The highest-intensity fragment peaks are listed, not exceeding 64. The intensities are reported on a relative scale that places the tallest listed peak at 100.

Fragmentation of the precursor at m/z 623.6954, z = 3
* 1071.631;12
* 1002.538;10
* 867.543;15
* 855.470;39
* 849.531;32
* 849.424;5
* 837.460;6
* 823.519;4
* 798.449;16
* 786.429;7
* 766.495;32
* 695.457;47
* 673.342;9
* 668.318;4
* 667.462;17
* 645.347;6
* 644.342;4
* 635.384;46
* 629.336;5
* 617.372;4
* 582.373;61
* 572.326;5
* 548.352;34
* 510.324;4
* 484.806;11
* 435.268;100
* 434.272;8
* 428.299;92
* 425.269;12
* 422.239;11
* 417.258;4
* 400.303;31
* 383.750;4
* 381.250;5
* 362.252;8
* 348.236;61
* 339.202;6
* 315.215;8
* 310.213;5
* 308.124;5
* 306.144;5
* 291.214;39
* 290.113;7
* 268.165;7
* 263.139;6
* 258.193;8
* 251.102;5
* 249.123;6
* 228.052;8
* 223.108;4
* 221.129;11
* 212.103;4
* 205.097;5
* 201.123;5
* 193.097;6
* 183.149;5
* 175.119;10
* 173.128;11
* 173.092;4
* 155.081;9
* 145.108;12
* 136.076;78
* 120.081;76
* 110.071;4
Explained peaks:
291.214	y1
348.236	y2
435.268	y3
548.352	y4
635.384	y5
798.449	y6
855.470	y7
1002.538	y8
258.193	b1
315.215	b2
428.299	b3
582.373	b5
695.457	b6
766.495	b7
867.543	b8
1071.631	b10
417.258	y3-H2O
617.372	y5-H2O
837.460	y7-H2O
849.531	b8-H2O
400.303	a3
667.462	a6
155.081	int. PG
173.092	int. AT
173.128	int. SL-CO
201.123	int. SL
205.097	int. FG
221.129	int. TF-CO
223.108	int. YS-CO
249.123	int. TF
251.102	int. YS
268.165	int. GLP
290.113	int. GYS-H2O
306.144	int. TFG
308.124	int. GYS
339.202	int. PGLA
381.250	int. LPGL
120.081	imm(F)
136.076	imm(Y)
145.108	whole tag
Best match: [iTRAQ4plex]-LGLPGLATFGYSLSGK[iTRAQ4plex]
Match probability: 99%
Modifications: an iTRAQ 4-plex tag on the N-terminus and an iTRAQ 4-plex tag on K16
Theoretical neutral mass: 1868.0651 Da
Precursor mass error: -0.4 ppm
Explained intensity: 86%
Backbone bonds with an ion: 14 of 15
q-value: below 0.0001
Measured neutral mass: 1868.064 Da
Residues whose order the peaks leave open: P4-G5

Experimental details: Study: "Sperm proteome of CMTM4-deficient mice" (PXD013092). This sample is of Mus musculus origin. The digest was prepared with trypsin. Mass spectrometer used: Q Exactive.